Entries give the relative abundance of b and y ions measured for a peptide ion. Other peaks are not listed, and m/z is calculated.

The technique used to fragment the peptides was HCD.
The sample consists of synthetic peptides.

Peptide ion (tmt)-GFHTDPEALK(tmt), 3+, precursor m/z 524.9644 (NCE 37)
1. Mz 286.163 abundance 51.0 label b3²⁺
2. Mz 287.192 abundance 15.0 label b1
3. Mz 336.687 abundance 23.0 label b4²⁺
4. Mz 376.276 abundance 88.0 label y1
5. Mz 393.750 abundance 14.0 label y5²⁺
6. Mz 394.200 abundance 100.0 label b5²⁺
7. Mz 434.260 abundance 95.0 label b2
8. Mz 442.727 abundance 7.0 label b6²⁺
9. Mz 489.360 abundance 60.0 label y2
10. Mz 507.248 abundance 9.0 label b7²⁺
11. Mz 542.767 abundance 3.0 label b8²⁺
12. Mz 560.397 abundance 95.0 label y3
13. Mz 571.319 abundance 35.0 label b3
14. Mz 672.367 abundance 5.0 label b4
15. Mz 689.440 abundance 42.0 label y4
16. Mz 786.492 abundance 72.0 label y5
17. Mz 787.394 abundance 40.0 label b5
18. Mz 901.519 abundance 5.0 label y6
19. Mz 1002.567 abundance 1.0 label y7
20. Mz 1013.489 abundance 1.0 label b7

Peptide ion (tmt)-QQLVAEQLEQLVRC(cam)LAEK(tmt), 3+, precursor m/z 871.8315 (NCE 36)
1. Mz 358.229 abundance 100.0 label b1
2. Mz 376.276 abundance 91.2 label y1
3. Mz 486.287 abundance 70.6 label b2
4. Mz 505.318 abundance 29.4 label y2
5. Mz 576.355 abundance 47.1 label y3
6. Mz 599.371 abundance 88.2 label b3
7. Mz 609.366 abundance 8.8 label y8²⁺
8. Mz 673.395 abundance 50.0 label y9²⁺
9. Mz 689.440 abundance 20.6 label y4
10. Mz 698.440 abundance 88.2 label b4
11. Mz 769.477 abundance 41.2 label b5
12. Mz 794.458 abundance 8.8 label y11²⁺
13. Mz 849.470 abundance 50.0 label y5
14. Mz 858.487 abundance 32.3 label y12²⁺
15. Mz 883.012 abundance 11.8 label b13²⁺
16. Mz 898.520 abundance 50.0 label b6
17. Mz 923.009 abundance 17.7 label y13²⁺
18. Mz 958.527 abundance 55.9 label y14²⁺
19. Mz 1005.571 abundance 14.7 label y6
20. Mz 1008.061 abundance 47.1 label y15²⁺
21. Mz 1019.569 abundance 8.8 label b15²⁺
22. Mz 1026.578 abundance 38.2 label b7
23. Mz 1064.604 abundance 41.2 label y16²⁺
24. Mz 1119.609 abundance 38.2 label b17²⁺
25. Mz 1128.633 abundance 61.8 label y17²⁺
26. Mz 1139.662 abundance 20.6 label b8
27. Mz 1268.705 abundance 35.3 label b9
28. Mz 1587.909 abundance 8.8 label y11

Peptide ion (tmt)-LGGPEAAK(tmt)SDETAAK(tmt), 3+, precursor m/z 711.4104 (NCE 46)
1. Mz 343.254 abundance 64.0 label b1
2. Mz 376.276 abundance 100.0 label y1
3. Mz 400.276 abundance 43.0 label b2
4. Mz 447.313 abundance 47.0 label y2
5. Mz 457.297 abundance 53.0 label b3
6. Mz 518.350 abundance 30.0 label y3
7. Mz 591.866 abundance 8.0 label b8²⁺
8. Mz 619.398 abundance 27.0 label y4
9. Mz 683.393 abundance 57.0 label b5
10. Mz 692.895 abundance 29.0 label b10²⁺
11. Mz 748.440 abundance 36.0 label y5
12. Mz 754.430 abundance 38.0 label b6
13. Mz 757.417 abundance 16.0 label b11²⁺
14. Mz 807.941 abundance 10.0 label b12²⁺
15. Mz 825.467 abundance 22.0 label b7
16. Mz 863.467 abundance 17.0 label y6
17. Mz 895.488 abundance 6.0 label y14²⁺
18. Mz 950.499 abundance 27.0 label y7

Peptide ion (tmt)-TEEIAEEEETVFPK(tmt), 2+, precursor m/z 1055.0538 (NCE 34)
1. Mz 331.218 abundance 7.0 label b1
2. Mz 376.276 abundance 14.0 label y1
3. Mz 460.260 abundance 11.0 label b2
4. Mz 473.328 abundance 100.0 label y2
5. Mz 589.303 abundance 27.0 label b3
6. Mz 620.397 abundance 32.0 label y3
7. Mz 702.387 abundance 20.0 label b4
8. Mz 719.465 abundance 5.0 label y4
9. Mz 773.424 abundance 14.0 label b5
10. Mz 820.513 abundance 6.0 label y5
11. Mz 902.467 abundance 14.0 label b6
12. Mz 949.556 abundance 3.0 label y6
13. Mz 1031.509 abundance 9.0 label b7
14. Mz 1078.598 abundance 3.0 label y7
15. Mz 1160.552 abundance 5.0 label b8
16. Mz 1207.641 abundance 2.0 label y8
17. Mz 1289.595 abundance 6.0 label b9
18. Mz 1336.683 abundance 2.0 label y9
19. Mz 1390.642 abundance 5.0 label b10
20. Mz 1407.720 abundance 3.0 label y10
21. Mz 1489.711 abundance 3.0 label b11
22. Mz 1636.779 abundance 2.0 label b12

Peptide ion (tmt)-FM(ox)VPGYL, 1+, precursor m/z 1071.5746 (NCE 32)
1. Mz 295.165 abundance 4.9 label y2
2. Mz 377.239 abundance 41.5 label b1
3. Mz 449.239 abundance 28.1 label y4
4. Mz 524.274 abundance 100.0 label b2
5. Mz 548.308 abundance 3.7 label y5
6. Mz 623.342 abundance 59.8 label b3
7. Mz 720.395 abundance 1.2 label b4
8. Mz 777.417 abundance 4.9 label b5
9. Mz 940.480 abundance 7.3 label b6

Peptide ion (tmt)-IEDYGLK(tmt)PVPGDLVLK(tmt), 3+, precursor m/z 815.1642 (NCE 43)
1. Mz 343.254 abundance 41.0 label b1
2. Mz 376.276 abundance 95.0 label y1
3. Mz 472.297 abundance 37.0 label b2
4. Mz 489.360 abundance 85.0 label y2
5. Mz 587.324 abundance 100.0 label b3
6. Mz 588.428 abundance 29.0 label y3
7. Mz 639.379 abundance 83.0 label b7²⁺
8. Mz 687.905 abundance 13.0 label b8²⁺
9. Mz 701.512 abundance 34.0 label y4
10. Mz 737.440 abundance 25.0 label b9²⁺
11. Mz 750.387 abundance 20.0 label b4
12. Mz 807.409 abundance 50.0 label b5
13. Mz 814.477 abundance 5.0 label b11²⁺
14. Mz 816.539 abundance 7.0 label y5
15. Mz 871.990 abundance 24.0 label b12²⁺
16. Mz 873.561 abundance 7.0 label y6
17. Mz 920.493 abundance 30.0 label b6
18. Mz 928.532 abundance 6.0 label b13²⁺
19. Mz 970.613 abundance 73.0 label y7
20. Mz 1069.682 abundance 4.0 label y8
21. Mz 1166.735 abundance 19.0 label y9
22. Mz 1277.751 abundance 6.0 label b7

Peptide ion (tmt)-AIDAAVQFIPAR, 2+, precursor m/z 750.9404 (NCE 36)
1. Mz 175.119 abundance 59.0 label y1
2. Mz 246.156 abundance 3.0 label y2
3. Mz 301.207 abundance 95.0 label b1
4. Mz 343.209 abundance 65.0 label y3
5. Mz 414.291 abundance 34.0 label b2
6. Mz 456.293 abundance 13.0 label y4
7. Mz 529.318 abundance 100.0 label b3
8. Mz 600.355 abundance 28.0 label b4
9. Mz 603.361 abundance 9.0 label y5
10. Mz 671.393 abundance 66.0 label b5
11. Mz 731.420 abundance 13.0 label y6
12. Mz 770.461 abundance 38.0 label b6
13. Mz 830.488 abundance 9.0 label y7
14. Mz 898.520 abundance 35.0 label b7
15. Mz 901.525 abundance 10.0 label y8
16. Mz 972.562 abundance 58.0 label y9
17. Mz 1045.588 abundance 22.0 label b8
18. Mz 1087.589 abundance 22.0 label y10
19. Mz 1158.672 abundance 8.0 label b9
20. Mz 1200.674 abundance 14.0 label y11

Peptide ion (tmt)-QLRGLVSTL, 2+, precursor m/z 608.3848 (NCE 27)
1. Mz 132.102 abundance 5.0 label y1
2. Mz 233.150 abundance 22.0 label y2
3. Mz 320.182 abundance 15.0 label y3
4. Mz 342.721 abundance 4.0 label b4²⁺
5. Mz 358.229 abundance 14.0 label b1
6. Mz 399.263 abundance 10.0 label b5²⁺
7. Mz 448.798 abundance 31.0 label b6²⁺
8. Mz 471.313 abundance 5.0 label b2
9. Mz 492.314 abundance 34.0 label b7²⁺
10. Mz 542.837 abundance 100.0 label b8²⁺
11. Mz 627.414 abundance 7.0 label b3
12. Mz 858.541 abundance 7.0 label y8
13. Mz 896.588 abundance 10.0 label b6
14. Mz 983.620 abundance 6.0 label b7
15. Mz 1084.668 abundance 3.0 label b8

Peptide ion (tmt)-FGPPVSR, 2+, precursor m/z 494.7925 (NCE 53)
1. Mz 175.119 abundance 26.0 label y1
2. Mz 262.151 abundance 5.0 label y2
3. Mz 377.239 abundance 15.0 label b1
4. Mz 434.260 abundance 100.0 label b2
5. Mz 458.272 abundance 4.0 label y4
6. Mz 531.313 abundance 5.0 label b3
7. Mz 555.325 abundance 3.0 label y5
8. Mz 612.346 abundance 3.0 label y6